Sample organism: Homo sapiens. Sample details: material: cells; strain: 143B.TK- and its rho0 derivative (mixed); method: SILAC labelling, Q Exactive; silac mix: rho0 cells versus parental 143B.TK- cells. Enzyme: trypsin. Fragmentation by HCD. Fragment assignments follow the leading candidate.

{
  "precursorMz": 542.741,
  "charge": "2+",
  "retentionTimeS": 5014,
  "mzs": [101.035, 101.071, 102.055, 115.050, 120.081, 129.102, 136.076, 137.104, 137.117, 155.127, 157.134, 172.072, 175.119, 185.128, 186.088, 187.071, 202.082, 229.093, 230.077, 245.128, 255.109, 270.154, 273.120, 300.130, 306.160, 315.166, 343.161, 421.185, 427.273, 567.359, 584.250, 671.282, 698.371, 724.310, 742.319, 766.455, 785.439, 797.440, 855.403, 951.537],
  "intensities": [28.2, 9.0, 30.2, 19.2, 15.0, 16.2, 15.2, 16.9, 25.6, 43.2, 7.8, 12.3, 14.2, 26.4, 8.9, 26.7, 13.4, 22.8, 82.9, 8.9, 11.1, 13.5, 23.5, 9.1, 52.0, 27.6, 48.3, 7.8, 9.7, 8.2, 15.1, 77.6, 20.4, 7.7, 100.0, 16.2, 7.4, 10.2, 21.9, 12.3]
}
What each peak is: 175.119 (y1+), 306.160 (y2+), 421.185 (y3+), 584.250 (y4+), 671.282 (y5+), 742.319 (y6+), 855.403 (y7+), 101.035 (b1+), 230.077 (b2+), 343.161 (b3+), 724.310 (y6-H2O+), 202.082 (a2+), 315.166 (a3+), 157.134 (internal LA-CO), 185.128 (internal LA), 102.055 (imm(E)), 136.076 (imm(Y))
Peptide: (carb)-GELASYDMR
How sure: 0.99
Other possibilities: nothing close
Mods: carbamylation on the N-terminus; From protein: Isocitrate dehydrogenase [NAD] subunit beta, mitochondrial (IDH3B, O43837); Taxon: Homo sapiens; Observed mass: 1083.467 Da; Order not fixed by the main ion series: none